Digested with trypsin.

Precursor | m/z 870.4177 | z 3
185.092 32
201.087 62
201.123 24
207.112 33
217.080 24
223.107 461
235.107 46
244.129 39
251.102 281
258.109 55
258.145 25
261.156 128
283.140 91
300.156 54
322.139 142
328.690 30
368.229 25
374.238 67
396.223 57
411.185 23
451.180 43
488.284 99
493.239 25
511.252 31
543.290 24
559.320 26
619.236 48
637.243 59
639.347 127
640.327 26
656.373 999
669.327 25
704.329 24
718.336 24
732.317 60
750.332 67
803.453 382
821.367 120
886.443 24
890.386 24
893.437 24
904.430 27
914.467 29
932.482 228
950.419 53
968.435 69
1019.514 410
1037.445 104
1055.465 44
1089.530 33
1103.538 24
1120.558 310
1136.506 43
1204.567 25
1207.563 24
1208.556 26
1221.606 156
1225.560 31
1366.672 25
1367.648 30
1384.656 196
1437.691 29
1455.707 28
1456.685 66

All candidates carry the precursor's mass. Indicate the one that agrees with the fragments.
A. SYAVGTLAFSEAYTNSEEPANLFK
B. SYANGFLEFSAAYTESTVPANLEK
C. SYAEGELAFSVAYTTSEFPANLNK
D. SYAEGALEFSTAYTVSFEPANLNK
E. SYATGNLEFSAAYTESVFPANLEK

The peptide is SYAEGELAFSVAYTTSEFPANLNK (C).

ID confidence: confident, 99%
Fragment annotation:
m/z 261.156: y2
m/z 374.238: y3
m/z 488.284: y4
m/z 559.320: y5
m/z 656.373: y6
m/z 328.690: y6++
m/z 932.482: y8
m/z 1019.514: y9
m/z 1120.558: y10
m/z 1221.606: y11
m/z 1384.656: y12
m/z 1455.707: y13
m/z 251.102: b2
m/z 322.139: b3
m/z 451.180: b4
m/z 637.243: b6
m/z 750.332: b7
m/z 821.367: b8
m/z 968.435: b9
m/z 1055.465: b10
m/z 1225.560: b12
m/z 244.129: y2-NH3
m/z 639.347: y6-NH3
m/z 914.467: y8-H2O
m/z 1103.538: y10-NH3
m/z 1204.567: y11-NH3
m/z 1366.672: y12-H2O
m/z 1367.648: y12-NH3
m/z 1437.691: y13-H2O
m/z 619.236: b6-H2O
m/z 732.317: b7-H2O
m/z 950.419: b9-H2O
m/z 1037.445: b10-H2O
m/z 1207.563: b12-H2O
m/z 223.107: a2
m/z 201.087: internal-AE
m/z 207.112: internal-YA-CO
m/z 217.080: internal-SE
m/z 235.107: internal-YA
m/z 258.109: internal-AEG
m/z 258.145: internal-SVA
m/z 283.140: internal-PAN
m/z 300.156: internal-GEL
m/z 396.223: internal-PANL
m/z 1208.556: b12-H2O iso1